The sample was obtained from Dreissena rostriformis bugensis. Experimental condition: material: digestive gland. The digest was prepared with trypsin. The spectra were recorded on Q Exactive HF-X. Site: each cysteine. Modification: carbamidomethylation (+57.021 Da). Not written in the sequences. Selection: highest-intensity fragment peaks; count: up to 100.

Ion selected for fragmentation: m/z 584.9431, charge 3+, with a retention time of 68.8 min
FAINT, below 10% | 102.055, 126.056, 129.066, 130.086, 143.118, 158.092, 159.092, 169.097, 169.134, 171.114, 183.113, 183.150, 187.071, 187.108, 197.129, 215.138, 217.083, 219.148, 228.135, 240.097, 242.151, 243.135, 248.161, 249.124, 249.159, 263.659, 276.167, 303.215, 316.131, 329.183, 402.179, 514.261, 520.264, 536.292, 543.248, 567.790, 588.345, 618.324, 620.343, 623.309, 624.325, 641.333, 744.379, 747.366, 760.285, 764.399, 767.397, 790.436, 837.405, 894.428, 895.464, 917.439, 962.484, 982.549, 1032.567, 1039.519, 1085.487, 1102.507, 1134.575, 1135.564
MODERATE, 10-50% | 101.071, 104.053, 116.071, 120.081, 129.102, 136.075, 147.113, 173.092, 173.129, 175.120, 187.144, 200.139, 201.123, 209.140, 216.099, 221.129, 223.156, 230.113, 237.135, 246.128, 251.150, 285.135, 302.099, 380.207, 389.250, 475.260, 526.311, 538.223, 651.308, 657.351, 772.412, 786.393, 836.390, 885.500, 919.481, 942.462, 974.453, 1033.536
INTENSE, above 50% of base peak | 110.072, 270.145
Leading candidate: HVDEGLQGMEMHITR
Certainty: 99%
Monoisotopic mass: 1751.8083 Da; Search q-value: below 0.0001; From protein: Uncharacterized protein (DPMN_151279, A0A9D4FF02); Residues: 100-114; Observed mass: 1751.807 Da; Order not fixed by the main ion series: H1-V2, D3-G5
Peak assignments:
101.071  immonium Q
102.055  immonium E
104.053  immonium M
110.072  immonium H
158.092  y1-NH3
175.120  y1
209.140  a2
237.135  b2
263.659  y4++
276.167  y2
302.099  int(DEG)
329.183  y5++
389.250  y3
526.311  y4
538.223  b5
543.248  y9-NH3++
651.308  b6
657.351  y5
786.393  y6
836.390  b8
917.439  y7
974.453  y8
1085.487  y9-NH3
1102.507  y9
Apparently also in the isolation window: TFQQLTAGDTTLGDRK (3+), giving y1 147.113, b2 249.124, y2 303.215, y4 475.260, y5 588.345, b5 618.324, y11 1134.575